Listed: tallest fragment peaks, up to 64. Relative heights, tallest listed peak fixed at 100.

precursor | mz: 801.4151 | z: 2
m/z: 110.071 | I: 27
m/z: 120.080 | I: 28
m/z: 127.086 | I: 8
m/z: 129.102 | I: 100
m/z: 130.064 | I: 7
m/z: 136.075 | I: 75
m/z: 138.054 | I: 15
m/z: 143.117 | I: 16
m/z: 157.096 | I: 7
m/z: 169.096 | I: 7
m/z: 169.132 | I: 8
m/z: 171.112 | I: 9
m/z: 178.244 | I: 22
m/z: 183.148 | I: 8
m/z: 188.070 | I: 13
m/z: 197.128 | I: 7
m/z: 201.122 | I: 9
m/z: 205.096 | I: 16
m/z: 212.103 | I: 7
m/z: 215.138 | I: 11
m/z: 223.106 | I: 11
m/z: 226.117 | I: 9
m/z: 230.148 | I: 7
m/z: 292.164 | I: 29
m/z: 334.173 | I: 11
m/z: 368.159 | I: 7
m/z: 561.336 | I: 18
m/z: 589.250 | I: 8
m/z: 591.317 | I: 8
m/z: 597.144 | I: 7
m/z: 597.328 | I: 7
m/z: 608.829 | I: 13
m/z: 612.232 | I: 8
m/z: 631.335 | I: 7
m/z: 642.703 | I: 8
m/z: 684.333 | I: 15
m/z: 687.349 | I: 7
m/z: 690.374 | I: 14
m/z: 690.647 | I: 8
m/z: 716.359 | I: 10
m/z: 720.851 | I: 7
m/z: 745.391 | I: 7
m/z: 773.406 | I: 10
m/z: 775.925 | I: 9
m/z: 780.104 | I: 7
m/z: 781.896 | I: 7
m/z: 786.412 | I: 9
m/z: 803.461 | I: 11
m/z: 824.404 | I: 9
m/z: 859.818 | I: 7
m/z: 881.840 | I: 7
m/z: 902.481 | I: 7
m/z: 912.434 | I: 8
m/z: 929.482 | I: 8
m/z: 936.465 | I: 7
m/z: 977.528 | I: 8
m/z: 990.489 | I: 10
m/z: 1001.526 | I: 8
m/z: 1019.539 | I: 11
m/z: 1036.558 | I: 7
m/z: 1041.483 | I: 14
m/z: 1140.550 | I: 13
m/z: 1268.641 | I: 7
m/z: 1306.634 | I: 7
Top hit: GIYKVEIDTKSYW
Est. probability: 75%
Could also be: GLYKVELDTKSYW [20%]
I/L variants: identical fragment masses.
Peak assignments for the leading candidate:
m/z: 110.071 | I: 27 <?>
m/z: 120.080 | I: 28 <?>
m/z: 127.086 | I: 8 <?>
m/z: 129.102 | I: 100 <?>
m/z: 130.064 | I: 7 <?>
m/z: 136.075 | I: 75 <Y immonium>
m/z: 138.054 | I: 15 <?>
m/z: 143.117 | I: 16 <a2>
m/z: 157.096 | I: 7 <?>
m/z: 169.096 | I: 7 <?>
m/z: 169.132 | I: 8 <?>
m/z: 171.112 | I: 9 <b2>
m/z: 178.244 | I: 22 <?>
m/z: 183.148 | I: 8 <?>
m/z: 188.070 | I: 13 <?>
m/z: 197.128 | I: 7 <?>
m/z: 201.122 | I: 9 <?>
m/z: 205.096 | I: 16 <y1>
m/z: 212.103 | I: 7 <?>
m/z: 215.138 | I: 11 <?>
m/z: 223.106 | I: 11 <?>
m/z: 226.117 | I: 9 <?>
m/z: 230.148 | I: 7 <?>
m/z: 292.164 | I: 29 <?>
m/z: 334.173 | I: 11 <b3>
m/z: 368.159 | I: 7 <y2>
m/z: 561.336 | I: 18 <b5>
m/z: 589.250 | I: 8 <?>
m/z: 591.317 | I: 8 <?>
m/z: 597.144 | I: 7 <?>
m/z: 597.328 | I: 7 <?>
m/z: 608.829 | I: 13 <b11-H2O++>
m/z: 612.232 | I: 8 <?>
m/z: 631.335 | I: 7 <?>
m/z: 642.703 | I: 8 <?>
m/z: 684.333 | I: 15 <y5>
m/z: 687.349 | I: 7 <?>
m/z: 690.374 | I: 14 <b6>
m/z: 690.647 | I: 8 <?>
m/z: 716.359 | I: 10 <y11++>
m/z: 720.851 | I: 7 <?>
m/z: 745.391 | I: 7 <?>
m/z: 773.406 | I: 10 <?>
m/z: 775.925 | I: 9 <?>
m/z: 780.104 | I: 7 <?>
m/z: 781.896 | I: 7 <?>
m/z: 786.412 | I: 9 <?>
m/z: 803.461 | I: 11 <b7>
m/z: 824.404 | I: 9 <?>
m/z: 859.818 | I: 7 <?>
m/z: 881.840 | I: 7 <?>
m/z: 902.481 | I: 7 <?>
m/z: 912.434 | I: 8 <y7>
m/z: 929.482 | I: 8 <?>
m/z: 936.465 | I: 7 <?>
m/z: 977.528 | I: 8 <?>
m/z: 990.489 | I: 10 <?>
m/z: 1001.526 | I: 8 <b9-H2O>
m/z: 1019.539 | I: 11 <b9>
m/z: 1036.558 | I: 7 <?>
m/z: 1041.483 | I: 14 <y8>
m/z: 1140.550 | I: 13 <y9>
m/z: 1268.641 | I: 7 <y10>
m/z: 1306.634 | I: 7 <?>

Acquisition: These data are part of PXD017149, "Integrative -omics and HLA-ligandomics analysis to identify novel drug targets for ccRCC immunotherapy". organism=Homo sapiens. Experimental condition: material: tumor tissue; clinical group: clear cell renal cell carcinoma; extract: HLA class II peptides (Tü39 and L243 immunoprecipitation). No protease was used to prepare these peptides. Tandem mass spectra were obtained on LTQ Orbitrap by means of HCD fragmentation.